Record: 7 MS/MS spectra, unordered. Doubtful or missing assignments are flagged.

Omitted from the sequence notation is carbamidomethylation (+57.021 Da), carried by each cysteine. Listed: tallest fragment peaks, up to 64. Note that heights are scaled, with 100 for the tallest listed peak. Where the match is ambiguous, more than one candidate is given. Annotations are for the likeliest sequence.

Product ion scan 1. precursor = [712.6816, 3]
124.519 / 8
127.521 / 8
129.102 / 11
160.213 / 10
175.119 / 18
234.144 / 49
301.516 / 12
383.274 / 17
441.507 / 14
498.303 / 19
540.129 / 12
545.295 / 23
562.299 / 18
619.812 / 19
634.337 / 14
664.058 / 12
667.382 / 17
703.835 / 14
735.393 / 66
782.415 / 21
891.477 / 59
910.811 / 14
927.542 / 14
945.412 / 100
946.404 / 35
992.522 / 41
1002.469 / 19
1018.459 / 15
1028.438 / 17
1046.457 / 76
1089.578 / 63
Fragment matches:
- 234.144: y2 +SK
- 634.337: y6
- 735.393: y7 +T
- 891.477: y9 +GV
- 992.522: y10 +T
- 1089.578: y11 +P
- 545.295: y11^2
- 383.274: b3 +RIL
- 498.303: b4 +D
- 945.412: b8
- 1046.457: b9 +T
- 129.102: y1-H2O
- 1028.438: b9-H2O
- 1018.459: a9
Candidates:
* RILDCDGDTPTGVTSLAESK isolated at M+1 | very likely
Modifications: only the fixed ones | Cleavages seen: 9 of 19 | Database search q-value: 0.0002 | Observed mass: 2135.023 Da (M+1 peak)

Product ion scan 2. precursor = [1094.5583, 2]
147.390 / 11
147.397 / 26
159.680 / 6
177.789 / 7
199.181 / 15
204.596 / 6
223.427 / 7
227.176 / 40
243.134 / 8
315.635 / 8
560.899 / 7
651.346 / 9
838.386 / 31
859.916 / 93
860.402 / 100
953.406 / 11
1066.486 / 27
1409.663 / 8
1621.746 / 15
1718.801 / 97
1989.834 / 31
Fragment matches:
- 838.386: y6
- 953.406: y7 +D
- 1066.486: y8 +I
- 1409.663: y11 +TEI
- 1621.746: y13 +PD
- 1718.801: y14 +P
- 859.916: y14^2
- 227.176: b2 +LI
- 199.181: a2
- 243.134: int. LE
Candidates:
* LILEPPDTEIIDYAWNER isolated at M+1 | very likely
Modifications: none | Cleavages seen: 7 of 17 | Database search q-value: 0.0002 | Observed mass: 2187.102 Da (M+1 peak)

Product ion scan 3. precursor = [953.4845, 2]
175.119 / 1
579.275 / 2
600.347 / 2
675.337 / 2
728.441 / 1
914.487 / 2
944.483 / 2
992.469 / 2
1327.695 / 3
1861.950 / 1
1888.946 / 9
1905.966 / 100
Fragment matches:
- 175.119: y1 +R
- 600.347: y5
- 728.441: y6 +K
- 1327.695: y12
- 579.275: b5
- 992.469: b9
- 944.483: precursor-H2O^2
- 1905.966: precursor
Candidates:
* LTNLDNLGEGEKPQLSR, carrying a sodium ion in place of a proton (+21.982 Da) at an undetermined site | toss-up
Observed mass: 1904.954 Da

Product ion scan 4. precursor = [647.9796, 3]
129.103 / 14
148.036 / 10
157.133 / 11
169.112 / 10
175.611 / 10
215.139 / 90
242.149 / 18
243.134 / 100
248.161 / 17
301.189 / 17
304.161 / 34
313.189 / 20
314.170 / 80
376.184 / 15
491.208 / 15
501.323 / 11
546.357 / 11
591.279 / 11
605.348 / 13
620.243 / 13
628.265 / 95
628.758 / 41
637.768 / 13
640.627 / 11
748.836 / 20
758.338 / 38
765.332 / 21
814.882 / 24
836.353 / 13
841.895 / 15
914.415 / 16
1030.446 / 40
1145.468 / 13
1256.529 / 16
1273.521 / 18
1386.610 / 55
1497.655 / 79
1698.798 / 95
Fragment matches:
- 376.184: y3 +NDK
- 491.208: y4 +D
- 628.265: y5 +H
- 765.332: y6 +H
- 836.353: y7 +A
- 1030.446: y9 +GH
- 1145.468: y10 +N[Deamidated]
- 1273.521: y11 +Q
- 1386.610: y12 +I
- 1698.798: y15 +ALQ
- 914.415: y16^2 +E
- 243.134: b2 +LE
- 314.170: b3 +A
- 129.103: y1-H2O
- 628.758: y11-NH3^2
- 1497.655: y13-NH3
- 748.836: y13-H2O^2
- 215.139: a2
- 242.149: int. LQ
- 313.189: int. ALQ
Candidates:
* LEALQIQN[Deamidated]GHAHHDNDK isolated at M+1 | very likely
Modifications: deamidation on N8 | Cleavages seen: 12 of 16 | Observed mass: 1940.917 Da (M+1 peak)

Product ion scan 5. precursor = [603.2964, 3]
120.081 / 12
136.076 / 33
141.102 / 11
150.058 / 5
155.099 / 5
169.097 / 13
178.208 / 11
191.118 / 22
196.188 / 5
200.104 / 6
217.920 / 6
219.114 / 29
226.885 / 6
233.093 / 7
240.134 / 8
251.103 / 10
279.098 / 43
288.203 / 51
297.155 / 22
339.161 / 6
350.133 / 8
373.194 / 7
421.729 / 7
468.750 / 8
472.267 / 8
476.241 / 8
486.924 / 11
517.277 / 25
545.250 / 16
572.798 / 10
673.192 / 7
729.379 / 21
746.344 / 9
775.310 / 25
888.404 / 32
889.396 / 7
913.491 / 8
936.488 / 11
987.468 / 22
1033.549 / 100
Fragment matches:
- 288.203: y2 +LR
- 936.488: y8
- 468.750: y8^2
- 1033.549: y9 +P
- 517.277: y9^2
- 729.379: y13^2
- 279.098: b2 +YD
- 350.133: b3 +A
- 572.798: y10-NH3^2
- 251.103: a2
- 141.102: int. AP-CO
- 169.097: int. AP
- 200.104: int. AQ
- 240.134: int. APA
- 297.155: int. PAQ
- 136.076: immonium Y
Candidates:
* YDAPAQQPPHADIDLR isolated at M+1 | likely
Observed mass: 1806.867 Da (M+1 peak)

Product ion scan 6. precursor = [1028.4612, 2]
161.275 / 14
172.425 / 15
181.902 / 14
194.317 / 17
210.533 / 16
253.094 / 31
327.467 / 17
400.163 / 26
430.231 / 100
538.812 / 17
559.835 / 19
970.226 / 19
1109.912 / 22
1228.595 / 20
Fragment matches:
- 430.231: y4
- 253.094: b2 +DH
- 400.163: b3 +F
Candidates:
* DHFTNDQYFELVDPEGK isolated at M+2 | toss-up
Observed mass: 2054.908 Da (M+2 peak)

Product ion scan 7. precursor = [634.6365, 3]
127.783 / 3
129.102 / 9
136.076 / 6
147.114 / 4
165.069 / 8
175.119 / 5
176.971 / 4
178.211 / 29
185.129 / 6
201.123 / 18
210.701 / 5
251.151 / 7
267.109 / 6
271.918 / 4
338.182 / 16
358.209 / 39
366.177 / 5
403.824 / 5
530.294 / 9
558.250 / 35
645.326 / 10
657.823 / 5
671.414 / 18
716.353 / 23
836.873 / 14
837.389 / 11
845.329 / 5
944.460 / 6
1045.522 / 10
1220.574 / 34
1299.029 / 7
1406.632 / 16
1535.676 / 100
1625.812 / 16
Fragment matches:
- 147.114: y1 +K
- 358.209: y3 +PN
- 530.294: y5 +AT
- 645.326: y6 +D
- 716.353: y7 +A
- 944.460: y9 +DI
- 1045.522: y10 +T
- 1625.812: y15
- 129.102: y1-H2O
Candidates:
* M[Oxidation]QAQLHMTDIADATPNK isolated at M+1 | toss-up
* MQAQLHM[Oxidation]TDIADATPNK isolated at M+1 | toss-up
These differ only in where the modification sits.
Observed mass: 1900.888 Da (M+1 peak)

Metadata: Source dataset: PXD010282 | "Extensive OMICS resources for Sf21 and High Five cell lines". Species listed for the study: Spodoptera frugiperda and Trichoplusia ni. Digestion enzyme: trypsin. Fragment peaks have been charge-reduced to 1+ wherever their charge could be determined.